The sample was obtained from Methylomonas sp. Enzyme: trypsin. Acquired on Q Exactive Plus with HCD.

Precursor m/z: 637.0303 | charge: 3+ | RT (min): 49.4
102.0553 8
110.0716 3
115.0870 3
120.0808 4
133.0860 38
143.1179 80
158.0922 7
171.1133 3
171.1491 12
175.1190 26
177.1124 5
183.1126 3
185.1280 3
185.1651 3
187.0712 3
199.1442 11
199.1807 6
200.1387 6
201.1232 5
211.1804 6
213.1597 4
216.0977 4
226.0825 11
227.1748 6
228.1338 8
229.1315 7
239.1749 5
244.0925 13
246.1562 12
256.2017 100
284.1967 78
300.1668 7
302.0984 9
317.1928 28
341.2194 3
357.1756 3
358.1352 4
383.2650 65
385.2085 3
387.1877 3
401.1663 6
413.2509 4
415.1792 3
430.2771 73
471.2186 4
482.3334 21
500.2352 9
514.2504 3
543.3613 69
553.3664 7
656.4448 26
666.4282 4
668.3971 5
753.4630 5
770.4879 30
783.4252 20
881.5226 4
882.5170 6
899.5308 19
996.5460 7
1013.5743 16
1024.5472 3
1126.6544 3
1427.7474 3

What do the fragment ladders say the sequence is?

The precursor m/z of 637.0303 at charge 3+ translates to a neutral mass of 1908.069 Da.

Reading the y ions from the C-terminus, with water plus a proton (19.018) as the start:
y1 175.1190: +156.1012 = R
y2 246.1562: +71.0372 = A
y3 317.1928: +71.0366 = A
y4 430.2771: +113.0843 = L/I
y5 543.3613: +113.0842 = L/I
y6 656.4448: +113.0835 = L/I
y7 770.4879: +114.0431 = N
y8 899.5308: +129.0429 = E
y9 1013.5743: +114.0435 = N
y10 1126.6544: +113.0801 = L/I
y ion 1427.7474: +301.0930 = a gap consistent with D + W
Beyond the last y ion, up to the whole peptide (MH+): 481.33 = a stretch of undetermined residues

b ladder (N-terminus first), start = proton (1.007):
b1 171.1133: +170.1060 = L/I with the terminal +57.02
b2 284.1967: +113.0834 = L/I
b3 383.2650: +99.0683 = V
b4 482.3334: +99.0684 = V
b5 553.3664: +71.0330 = A
b6 668.3971: +115.0307 = D
b7 783.4252: +115.0281 = D

Match = [+57.0215]-LLVVADDLNENLILAAR, mass (calc.) = 1908.068 Da. The ladders do not distinguish L from I.

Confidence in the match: 90%
Ions assigned: {"y1": 175.1190, "y2": 246.1562, "y3": 317.1928, "y4": 430.2771, "y5": 543.3613, "y6": 656.4448, "y7": 770.4879, "y8": 899.5308, "y9": 1013.5743, "y10": 1126.6544, "y13": 1427.7474, "b1": 171.1133, "b2": 284.1967, "b3": 383.2650, "b4": 482.3334, "b5": 553.3664, "b6": 668.3971, "b7": 783.4252, "y1-NH3": 158.0922, "y2-NH3": 229.1315, "y3-NH3": 300.1668, "y4-NH3": 413.2509, "y7-NH3": 753.4630, "y8-H2O": 881.5226, "y9-NH3": 996.5460, "a1": 143.1179, "a2": 256.2017, "int(VV-CO)": 171.1491, "int(LA)": 185.1280, "int(LV-CO)": 185.1651, "int(AD)": 187.0712, "int(VV)": 199.1442, "int(LI-CO)": 199.1807, "int(LN-CO)": 200.1387, "int(LV)": 213.1597, "int(NE-CO)": 216.0977, "int(NE-H2O)": 226.0825, "int(LI)": 227.1748, "int(LN)": 228.1338, "int(NE)": 244.0925, "int(ADD)": 302.0984, "int(NLI)": 341.2194, "int(LNE)": 357.1756, "int(NEN)": 358.1352, "int(VVAD)": 385.2085, "int(VADD)": 401.1663, "int(ADDL)": 415.1792, "int(LNEN)": 471.2186, "immonium E": 102.0553}